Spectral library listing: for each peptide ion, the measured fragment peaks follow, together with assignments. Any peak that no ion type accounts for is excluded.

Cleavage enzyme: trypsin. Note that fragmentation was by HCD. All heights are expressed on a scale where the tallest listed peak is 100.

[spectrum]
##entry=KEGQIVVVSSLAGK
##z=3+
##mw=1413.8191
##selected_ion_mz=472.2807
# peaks
* 129.10/100 <y1-H2O>
* 130.09/19 <y1-NH3>
* 147.11/36 <y1>
* 186.12/9 <y2-H2O>
* 187.11/18 <y2-NH3>
* 204.13/26 <y2>
* 242.15/9 <int LAG>
* 443.23/9 <b4>
* 556.31/32 <b5>
* 562.32/25 <y6>
* 655.38/21 <b6>
* 661.39/18 <y7>
* 754.45/12 <b7>
* 760.46/24 <y8>
ID confidence: 99%

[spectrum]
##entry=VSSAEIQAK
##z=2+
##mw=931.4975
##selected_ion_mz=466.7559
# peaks
* 129.10/25 <y1-H2O>
* 130.09/6 <y1-NH3>
* 131.08/8 <int SA-CO>
* 141.07/4 <int SA-H2O>
* 147.11/13 <y1>
* 159.08/9 <int SA>
* 159.11/69 <a2>
* 169.10/12 <b2-H2O>
* 187.11/45 <b2>
* 218.15/15 <y2>
* 256.13/13 <b3-H2O>
* 270.11/8 <int SAE-H2O>
* 288.12/12 <int SAE>
* 328.20/10 <y3-H2O>
* 329.18/12 <y3-NH3>
* 346.21/21 <y3>
* 364.70/15 <y7-H2O++>
* 375.15/7 <int SSAE>
* 401.20/6 <int SAEI>
* 459.29/32 <y4>
* 570.32/7 <y5-H2O>
* 588.34/37 <y5>
* 659.37/29 <y6>
* 728.40/6 <y7-H2O>
* 746.40/100 <y7>
* 815.42/9 <y8-H2O>
* 833.44/98 <y8>
ID confidence: 99%

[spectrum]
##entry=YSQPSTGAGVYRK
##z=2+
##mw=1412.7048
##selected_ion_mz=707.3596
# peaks
* 129.10/10 <y1-H2O>
* 136.08/18 <imm(Y)>
* 147.11/3 <y1>
* 216.10/4 <int SQ>
* 223.11/4 <a2>
* 233.09/3 <b2-H2O>
* 251.10/4 <b2>
* 361.15/17 <b3-H2O>
* 379.16/4 <b3>
* 466.28/3 <y3>
* 518.28/29 <y10++>
* 573.31/16 <y11-H2O++>
* 573.80/21 <y11-NH3++>
* 622.37/7 <y5>
* 625.83/4 <y12++>
* 693.40/4 <y6>
* 698.84/4 <p-NH3++>
* 750.43/11 <y7>
* 851.48/8 <y8>
* 938.51/11 <y9>
* 1017.54/3 <y10-H2O>
* 1018.53/4 <y10-NH3>
* 1035.56/100 <y10>
* 1163.62/2 <y11>
ID confidence: 99%